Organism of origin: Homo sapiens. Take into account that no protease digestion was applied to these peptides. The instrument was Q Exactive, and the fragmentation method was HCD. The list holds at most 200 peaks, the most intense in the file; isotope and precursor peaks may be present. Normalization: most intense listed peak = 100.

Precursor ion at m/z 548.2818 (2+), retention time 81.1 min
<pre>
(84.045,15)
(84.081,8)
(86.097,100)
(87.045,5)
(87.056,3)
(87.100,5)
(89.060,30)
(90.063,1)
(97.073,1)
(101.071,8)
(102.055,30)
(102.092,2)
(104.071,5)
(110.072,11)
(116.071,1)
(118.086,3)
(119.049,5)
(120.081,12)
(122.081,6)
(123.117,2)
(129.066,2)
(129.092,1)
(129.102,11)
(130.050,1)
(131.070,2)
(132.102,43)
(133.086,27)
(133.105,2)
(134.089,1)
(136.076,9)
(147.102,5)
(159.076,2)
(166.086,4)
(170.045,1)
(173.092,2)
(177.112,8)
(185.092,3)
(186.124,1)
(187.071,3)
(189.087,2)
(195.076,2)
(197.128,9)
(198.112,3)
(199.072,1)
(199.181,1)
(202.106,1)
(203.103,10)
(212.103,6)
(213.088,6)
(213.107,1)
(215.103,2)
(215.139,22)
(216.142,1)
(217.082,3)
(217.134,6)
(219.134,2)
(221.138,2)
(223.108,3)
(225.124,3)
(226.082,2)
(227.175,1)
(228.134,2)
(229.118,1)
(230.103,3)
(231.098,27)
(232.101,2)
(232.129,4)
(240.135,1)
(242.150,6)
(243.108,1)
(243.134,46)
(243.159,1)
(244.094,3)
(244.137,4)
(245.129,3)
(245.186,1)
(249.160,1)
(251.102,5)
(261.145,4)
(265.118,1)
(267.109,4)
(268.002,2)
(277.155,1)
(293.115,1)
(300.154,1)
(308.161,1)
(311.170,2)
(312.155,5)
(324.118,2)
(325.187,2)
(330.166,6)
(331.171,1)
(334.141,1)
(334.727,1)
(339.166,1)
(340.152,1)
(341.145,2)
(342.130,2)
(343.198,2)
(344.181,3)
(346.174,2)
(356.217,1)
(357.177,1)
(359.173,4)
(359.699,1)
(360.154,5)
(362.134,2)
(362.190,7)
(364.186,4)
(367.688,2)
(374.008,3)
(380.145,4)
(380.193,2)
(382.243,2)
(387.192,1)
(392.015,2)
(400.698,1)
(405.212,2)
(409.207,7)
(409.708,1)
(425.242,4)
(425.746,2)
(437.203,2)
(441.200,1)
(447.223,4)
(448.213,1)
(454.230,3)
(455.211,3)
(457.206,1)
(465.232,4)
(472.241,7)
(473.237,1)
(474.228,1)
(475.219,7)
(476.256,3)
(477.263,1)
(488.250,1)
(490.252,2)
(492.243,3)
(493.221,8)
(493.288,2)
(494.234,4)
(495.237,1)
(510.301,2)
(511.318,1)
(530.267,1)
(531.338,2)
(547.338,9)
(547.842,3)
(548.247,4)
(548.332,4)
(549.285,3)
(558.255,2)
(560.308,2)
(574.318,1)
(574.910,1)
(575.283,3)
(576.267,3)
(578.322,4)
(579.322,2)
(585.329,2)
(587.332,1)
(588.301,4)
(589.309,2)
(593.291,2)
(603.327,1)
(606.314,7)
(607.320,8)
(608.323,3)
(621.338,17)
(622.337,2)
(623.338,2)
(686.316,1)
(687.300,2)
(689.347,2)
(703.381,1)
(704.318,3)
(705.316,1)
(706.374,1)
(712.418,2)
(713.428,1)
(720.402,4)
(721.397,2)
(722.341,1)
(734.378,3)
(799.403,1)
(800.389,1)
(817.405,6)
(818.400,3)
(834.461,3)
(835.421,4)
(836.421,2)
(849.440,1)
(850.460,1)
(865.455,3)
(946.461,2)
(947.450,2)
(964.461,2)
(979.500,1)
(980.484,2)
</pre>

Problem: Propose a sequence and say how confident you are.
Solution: LESYLQTEL
Probability correct: 0.99

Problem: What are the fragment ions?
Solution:
132.102: y1
261.145: y2
362.190: y3
490.252: y4
243.134: b2
330.166: b3
606.314: b5
734.378: b6
835.421: b7
964.461: b8
344.181: y3-H2O
472.241: y4-H2O
585.329: y5-H2O
225.124: b2-H2O
312.155: b3-H2O
475.219: b4-H2O
588.301: b5-H2O
817.405: b7-H2O
215.139: a2
578.322: a5
706.374: a6
325.187: LQT-H2O internal
343.198: LQT internal
346.174: SYL-H2O internal
362.134: ESY-H2O internal
364.186: SYL internal
380.145: ESY internal
405.212: YLQ internal
492.243: SYLQ internal
84.045: immonium E-H2O
86.097: immonium L/I
101.071: immonium Q
102.055: immonium E
136.076: immonium Y
87.100: immonium L/I iso1
133.105: y1 iso1
216.142: a2 iso1
244.137: b2 iso1
331.171: b3 iso1
579.322: a5 iso1
589.309: b5-H2O iso1
836.421: b7 iso1
Further peaks fit a co-eluting peptide: HELLQPFNV (2+, m/z 548.79): y1 118.086, y2 232.129, b2 267.109, b3 380.193, b5 621.338, b7 865.455, b8 979.500